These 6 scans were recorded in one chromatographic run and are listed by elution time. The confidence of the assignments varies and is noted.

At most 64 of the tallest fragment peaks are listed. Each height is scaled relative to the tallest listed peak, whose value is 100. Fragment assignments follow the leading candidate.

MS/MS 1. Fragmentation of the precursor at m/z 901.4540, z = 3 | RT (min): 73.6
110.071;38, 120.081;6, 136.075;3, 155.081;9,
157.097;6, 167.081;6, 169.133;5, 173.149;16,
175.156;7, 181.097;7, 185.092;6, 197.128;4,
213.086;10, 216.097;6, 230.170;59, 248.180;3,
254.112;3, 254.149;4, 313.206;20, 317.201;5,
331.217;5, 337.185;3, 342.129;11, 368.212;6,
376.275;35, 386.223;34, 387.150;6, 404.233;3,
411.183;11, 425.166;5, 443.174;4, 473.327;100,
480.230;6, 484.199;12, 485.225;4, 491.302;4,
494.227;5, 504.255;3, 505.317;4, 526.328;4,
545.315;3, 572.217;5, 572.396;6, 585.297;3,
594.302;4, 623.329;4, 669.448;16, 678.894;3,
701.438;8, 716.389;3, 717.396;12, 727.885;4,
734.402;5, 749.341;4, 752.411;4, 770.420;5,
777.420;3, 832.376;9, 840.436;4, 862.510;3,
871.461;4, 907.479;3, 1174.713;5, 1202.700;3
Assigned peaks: 376.275 y1 +K(+229.16), 473.327 y2 +P, 572.396 y3 +V, 669.448 y4 +P, 317.201 b1 +(+229.16)-S, 484.199 b2 +S(+79.97), 749.341 b5 +PPA, 494.227 b7++ +TH, 727.885 y11-NH3++, 386.223 b2-H3PO4, 752.411 b6-H3PO4, 832.376 b6-H2O, 485.225 b7-H2O++, 169.133 int(PV-CO), 185.092 int(PD-CO), 197.128 int(PV), 213.086 int(PD), 216.097 int(TN), 342.129 int(PDE), 443.174 int(PDET), 504.255 int(PPATH), 572.217 int(PDETE), 110.071 immonium H, 120.081 immonium F, 230.170 tag ion
Plausible peptides:
1) (+229.16)-SS(+79.97)PPATHFPDETEITNPVPK(+229.16) [likely]
2) (+229.16)-SSPPATHFPDETEIT(+79.97)NPVPK(+229.16) [long shot]
The site of the modification is ambiguous.

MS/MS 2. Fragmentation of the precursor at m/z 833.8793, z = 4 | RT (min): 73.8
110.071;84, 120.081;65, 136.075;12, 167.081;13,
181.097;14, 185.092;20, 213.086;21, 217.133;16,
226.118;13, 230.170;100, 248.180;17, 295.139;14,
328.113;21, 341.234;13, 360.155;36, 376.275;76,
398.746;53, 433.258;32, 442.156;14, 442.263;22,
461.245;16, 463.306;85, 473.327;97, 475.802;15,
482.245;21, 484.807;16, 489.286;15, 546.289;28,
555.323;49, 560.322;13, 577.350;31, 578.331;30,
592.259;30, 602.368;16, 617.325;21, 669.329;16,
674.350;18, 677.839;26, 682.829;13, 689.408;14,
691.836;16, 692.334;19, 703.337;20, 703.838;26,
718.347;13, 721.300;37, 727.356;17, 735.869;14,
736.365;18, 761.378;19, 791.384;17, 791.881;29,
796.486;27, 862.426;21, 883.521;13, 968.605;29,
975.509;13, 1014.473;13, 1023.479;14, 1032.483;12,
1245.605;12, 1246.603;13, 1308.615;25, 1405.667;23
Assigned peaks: 376.275 y1 +K(+229.16), 463.306 y2 +S, 577.350 y3 +N, 546.289 b3 +(+229.16)-MGQ, 617.325 b4 +A, 674.350 b5 +G, 761.378 b6 +S, 862.426 b7 +T, 975.509 b8 +I, 560.322 y3-NH3, 1032.483 y7-NH3, 1245.605 b11-H3PO4, 691.836 b12-H3PO4++, 727.356 b13-H3PO4++, 791.384 b14-H3PO4++, 328.113 int(PDD), 360.155 int(PFD), 442.156 int(PDDN), 110.071 immonium H, 120.081 immonium F, 230.170 tag ion, 692.334 b12-H3PO4++ iso1, 791.881 b14-H3PO4++ iso1, 1246.603 b11-H3PO4 iso1
Plausible peptides:
1) (+229.16)-MGQAGSTISNS(+79.97)HAQPFDFPDDNQNSK(+229.16) as its M+1 isotope [toss-up]
2) (+229.16)-MGQAGSTIS(+79.97)NSHAQPFDFPDDNQNSK(+229.16) as its M+1 isotope [long shot]
The site of the modification is ambiguous.

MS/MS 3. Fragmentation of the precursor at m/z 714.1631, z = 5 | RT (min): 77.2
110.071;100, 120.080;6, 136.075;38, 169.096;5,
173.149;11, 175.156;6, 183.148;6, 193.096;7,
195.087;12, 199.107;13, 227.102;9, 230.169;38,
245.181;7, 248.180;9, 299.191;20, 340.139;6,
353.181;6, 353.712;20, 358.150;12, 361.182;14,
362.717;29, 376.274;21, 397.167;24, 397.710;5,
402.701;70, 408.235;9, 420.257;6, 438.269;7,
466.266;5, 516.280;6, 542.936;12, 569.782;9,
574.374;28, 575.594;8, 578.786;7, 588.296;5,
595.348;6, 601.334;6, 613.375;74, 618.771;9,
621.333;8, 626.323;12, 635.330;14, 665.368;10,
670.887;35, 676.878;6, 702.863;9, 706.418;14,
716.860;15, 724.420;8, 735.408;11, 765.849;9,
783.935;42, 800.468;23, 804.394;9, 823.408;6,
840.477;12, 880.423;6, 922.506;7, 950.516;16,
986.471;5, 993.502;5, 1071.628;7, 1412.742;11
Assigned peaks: 376.274 y1 +K(+229.16), 574.374 y3 +PT, 800.468 y5 +PE, 613.375 y9++, 670.887 y10++ +N(+0.98), 735.408 y11++ +E, 783.935 y12++ +P, 840.477 y13++ +L, 950.516 y15++ +GY, 397.167 b1 +(+229.16)-S(+79.97), 361.182 b4++ +PAR, 765.849 b11++, 575.594 b13+++ +HG, 804.394 b5-H3PO4, 402.701 b5-H3PO4++, 578.786 b9-H3PO4++, 618.771 b9-H2O++, 635.330 b10-H3PO4++, 716.860 b11-H3PO4++, 169.096 int(PA), 195.087 int(HG), 199.107 int(PT), 227.102 int(PE), 353.181 int(PPAS), 358.150 int(YHG), 466.266 int(PPASL), 110.071 immonium H, 136.075 immonium Y, 230.169 tag ion
Plausible peptides:
1) (+229.16)-S(+79.97)PART(+79.97)PPASLYHGYLPEN(+0.98)GVLRPEPTK(+229.16) [very likely]
Monoisotopic mass: 3565.7777 Da; Error: +0.4 ppm

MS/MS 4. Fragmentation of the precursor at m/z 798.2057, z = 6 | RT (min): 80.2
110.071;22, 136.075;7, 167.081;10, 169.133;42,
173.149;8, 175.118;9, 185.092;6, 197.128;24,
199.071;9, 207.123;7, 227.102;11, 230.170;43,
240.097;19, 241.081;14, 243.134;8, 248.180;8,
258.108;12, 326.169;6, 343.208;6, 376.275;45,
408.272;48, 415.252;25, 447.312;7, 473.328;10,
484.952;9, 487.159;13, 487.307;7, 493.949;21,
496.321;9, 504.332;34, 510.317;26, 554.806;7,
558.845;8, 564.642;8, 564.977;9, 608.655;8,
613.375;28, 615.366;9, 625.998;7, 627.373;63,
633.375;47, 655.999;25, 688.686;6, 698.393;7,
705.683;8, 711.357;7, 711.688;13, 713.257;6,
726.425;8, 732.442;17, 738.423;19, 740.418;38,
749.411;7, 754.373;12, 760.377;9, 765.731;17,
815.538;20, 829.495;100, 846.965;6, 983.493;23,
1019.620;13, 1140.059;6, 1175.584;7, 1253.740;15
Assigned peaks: 376.275 y1 +K(+229.16), 504.332 y2 +Q, 633.375 y3 +E, 732.442 y4 +V, 829.495 y5 +P, 415.252 y5++, 815.538 b3 +(+229.16)-LK(+229.16)N(+0.98), 408.272 b3++, 1019.620 b5 +GF, 510.317 b5++, 558.845 b6++ +P, 1253.740 b7 +H, 627.373 b7++, 740.418 b9++ +PE, 493.949 b9+++, 564.642 b11+++ +PD, 983.493 b13++ +C(+57.02)N, 655.999 b13+++, 487.307 y2-NH3, 615.366 y3-H2O, 169.133 int(PV-CO), 197.128 int(PV), 227.102 int(PE), 240.097 int(EQ-H2O), 243.134 int(EI), 258.108 int(EQ), 326.169 int(PVE), 487.159 int(PDC(+57.02)N), 713.257 int(PEPDC(+57.02)N), 110.071 immonium H, 230.170 tag ion, 564.977 b11+++ iso1
Plausible peptides:
1) (+229.16)-LK(+229.16)N(+0.98)GFPHPEPDC(+57.02)NPS(+79.97)EAAS(+79.97)EESNSEIEQEIPVEQK(+229.16) [very likely]
Monoisotopic mass: 4783.1858 Da; Error: +1.0 ppm

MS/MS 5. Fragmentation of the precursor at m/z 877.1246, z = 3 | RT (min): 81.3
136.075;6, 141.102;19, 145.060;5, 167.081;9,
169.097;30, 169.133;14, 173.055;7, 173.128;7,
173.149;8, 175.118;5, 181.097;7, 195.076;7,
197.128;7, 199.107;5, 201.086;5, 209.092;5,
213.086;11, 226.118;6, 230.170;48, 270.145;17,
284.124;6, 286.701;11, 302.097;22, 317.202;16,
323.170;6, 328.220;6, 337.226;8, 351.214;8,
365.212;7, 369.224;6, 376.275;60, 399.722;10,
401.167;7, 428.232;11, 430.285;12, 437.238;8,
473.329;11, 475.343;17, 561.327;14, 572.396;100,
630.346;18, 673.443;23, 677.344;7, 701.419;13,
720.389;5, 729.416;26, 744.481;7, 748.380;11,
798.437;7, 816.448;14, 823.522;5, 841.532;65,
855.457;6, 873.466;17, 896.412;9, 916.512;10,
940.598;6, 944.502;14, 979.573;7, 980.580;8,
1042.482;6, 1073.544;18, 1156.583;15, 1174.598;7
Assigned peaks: 376.275 y1 +K(+229.16), 475.343 y2 +V, 572.396 y3 +P, 286.701 y3++, 673.443 y4 +T, 337.226 y4++, 744.481 y5 +A, 317.202 b1 +(+229.16)-S, 430.285 b2 +L, 561.327 b3 +M, 1042.482 b8, 328.220 y4-H2O++, 630.346 b4-H3PO4, 729.416 b5-H3PO4, 816.448 b6-H3PO4, 896.412 b6-H2O, 873.466 b7-H3PO4, 944.502 b8-H3PO4, 1073.544 b9-H3PO4, 1174.598 b10-H3PO4, 145.060 int(SG), 169.133 int(PV-CO), 181.097 int(TP-H2O), 197.128 int(PV), 199.107 int(TP), 201.086 int(AE), 270.145 int(ATP), 230.170 tag ion
Plausible peptides:
1) (+229.16)-SLMS(+79.97)VSGAETVNGEVP(+15.99)ATPVK(+229.16) as its M+2 isotope [near certain]
Monoisotopic mass: 2626.3331 Da

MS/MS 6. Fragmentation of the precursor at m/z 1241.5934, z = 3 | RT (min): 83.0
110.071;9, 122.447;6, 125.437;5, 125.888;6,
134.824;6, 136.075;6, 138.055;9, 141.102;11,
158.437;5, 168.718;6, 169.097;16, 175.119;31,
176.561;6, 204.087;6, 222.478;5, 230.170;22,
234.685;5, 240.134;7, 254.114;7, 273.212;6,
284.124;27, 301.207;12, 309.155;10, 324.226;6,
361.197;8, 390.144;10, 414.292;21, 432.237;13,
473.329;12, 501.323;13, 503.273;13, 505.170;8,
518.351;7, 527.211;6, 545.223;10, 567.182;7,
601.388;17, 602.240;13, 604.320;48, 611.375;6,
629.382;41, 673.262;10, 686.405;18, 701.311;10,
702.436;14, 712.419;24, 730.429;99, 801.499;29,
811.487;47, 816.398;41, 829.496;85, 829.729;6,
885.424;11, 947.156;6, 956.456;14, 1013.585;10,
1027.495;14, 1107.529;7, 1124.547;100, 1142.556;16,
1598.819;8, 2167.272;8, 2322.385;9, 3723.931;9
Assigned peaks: 175.119 y1 +R, 361.197 y2 +W, 432.237 y3 +A, 503.273 y4 +A, 604.320 y5 +T, 816.398 y7 +PD, 301.207 b1 +(+229.16)-A, 414.292 b2 +L, 501.323 b3 +S, 629.382 b4 +Q, 730.429 b5 +T, 829.496 b6 +V, 1013.585 b8 +PS, 885.424 y8-H3PO4, 956.456 y9-H3PO4, 1027.495 y10-H3PO4, 1124.547 y11-H3PO4, 611.375 b4-H2O, 712.419 b5-H2O, 811.487 b6-H2O, 1598.819 b15-NH3, 273.212 a1, 473.329 a3, 601.388 a4, 702.436 a5, 801.499 a6, 141.102 int(PA-CO), 169.097 int(PA), 240.134 int(PAA), 284.124 int(PAD), 390.144 int(C(+57.02)TGA), 230.170 tag ion
Plausible peptides:
1) (+229.16)-ALSQTVPSSGTNGVSLPADC(+57.02)TGAVPAAS(+79.97)PDTAAWR as its M+1 isotope [near certain]
Monoisotopic mass: 3720.7658 Da

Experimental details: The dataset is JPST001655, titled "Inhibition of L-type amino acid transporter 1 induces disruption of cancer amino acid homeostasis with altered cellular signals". The sample originates from Homo sapiens. Experimental condition: material: biliary tract cancer cells; strain: KKU-100; time: 15 min; extract: Fe(III)-IMAC phosphopeptide enrichment. Enzyme: trypsin. Spectra were acquired on Q Exactive.